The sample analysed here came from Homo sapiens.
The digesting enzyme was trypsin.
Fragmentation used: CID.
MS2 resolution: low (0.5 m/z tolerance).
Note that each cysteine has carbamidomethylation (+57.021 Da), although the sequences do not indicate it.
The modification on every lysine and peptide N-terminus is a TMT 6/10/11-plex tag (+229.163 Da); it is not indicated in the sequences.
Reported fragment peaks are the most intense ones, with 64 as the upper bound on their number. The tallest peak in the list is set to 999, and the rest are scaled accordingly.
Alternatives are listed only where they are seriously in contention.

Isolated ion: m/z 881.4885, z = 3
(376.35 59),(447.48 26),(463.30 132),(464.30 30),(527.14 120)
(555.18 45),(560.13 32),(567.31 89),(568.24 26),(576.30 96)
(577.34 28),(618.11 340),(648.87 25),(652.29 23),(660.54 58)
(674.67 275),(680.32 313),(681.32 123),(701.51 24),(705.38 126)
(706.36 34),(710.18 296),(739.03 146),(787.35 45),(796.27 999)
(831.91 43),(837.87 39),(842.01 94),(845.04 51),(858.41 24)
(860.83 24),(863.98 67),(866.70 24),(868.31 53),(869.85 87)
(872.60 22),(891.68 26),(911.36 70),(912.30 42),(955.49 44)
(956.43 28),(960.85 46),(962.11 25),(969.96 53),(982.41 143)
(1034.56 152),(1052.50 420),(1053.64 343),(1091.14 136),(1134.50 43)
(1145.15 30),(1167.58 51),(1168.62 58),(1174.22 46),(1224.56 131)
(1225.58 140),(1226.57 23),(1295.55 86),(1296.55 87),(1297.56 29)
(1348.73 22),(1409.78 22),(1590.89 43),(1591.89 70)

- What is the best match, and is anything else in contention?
  SLHIPLTQDIAGDPSYEISK [0.99]

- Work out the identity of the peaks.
  y1 at 376.35, y2 at 463.30, y2 isotope at 464.30, y7^2+ at 527.14, b3 at 567.31, b3 isotope at 568.24, y3 at 576.30, y3 isotope at 577.34, b9^2+ at 618.11, b10^2+ at 674.67, b4 at 680.32, b4 isotope at 681.32, y4 at 705.38, y4 isotope at 706.36, b11^2+ at 710.18, b13^2+ at 796.27, y6 at 955.49, y6 isotope at 956.43, y16^2+ at 982.41, y7 at 1052.50, y7 isotope at 1053.64, y8 at 1167.58, y9 at 1224.56, y10 at 1295.55, y10 isotope at 1296.55, b13 at 1590.89

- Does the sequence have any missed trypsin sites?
  None.

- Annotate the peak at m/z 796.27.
  m/z 796.27 = b13^2+; the first 13 residues (SLHIPLTQDIAGD), charge 2+.